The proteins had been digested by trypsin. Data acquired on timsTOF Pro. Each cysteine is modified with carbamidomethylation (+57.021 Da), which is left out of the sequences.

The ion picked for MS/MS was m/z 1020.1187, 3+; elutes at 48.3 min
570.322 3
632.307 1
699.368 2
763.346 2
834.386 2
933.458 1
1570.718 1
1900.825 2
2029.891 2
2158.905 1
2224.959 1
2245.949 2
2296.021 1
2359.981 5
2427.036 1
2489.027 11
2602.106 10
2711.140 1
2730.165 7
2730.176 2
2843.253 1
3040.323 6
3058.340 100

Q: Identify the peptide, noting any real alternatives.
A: SGALQIENSEESDQGKYECVAMNNAGTR [almost certain]

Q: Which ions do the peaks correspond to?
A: 570.322: b6; 632.307: y6; 699.368: b7; 763.346: y7; 834.386: y8; 933.458: y9; 1570.718: y14; 1900.825: y17; 2029.891: y18; 2158.905: y19; 2224.959: b20; 2245.949: y20; 2296.021: b21; 2359.981: y21; 2427.036: b22; 2489.027: y22; 2602.106: y23; 2730.176: y24; 2843.253: y25; 3058.340: precursor

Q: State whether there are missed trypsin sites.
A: 1 altogether: after K16.

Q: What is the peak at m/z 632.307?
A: For m/z 632.307, the assignment is y6: the last 6 residues (NNAGTR), charge 1+.

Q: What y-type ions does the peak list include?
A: y6, y7, y8, y9, y14, y17, y18, y19, y20, y21, y22, y23, y24 and y25.

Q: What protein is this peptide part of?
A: Receptor-type tyrosine-protein phosphatase F (A0A8K9UWH6, Oncorhynchus mykiss), residues 183 to 210; it is shared, with other genes numbering 3.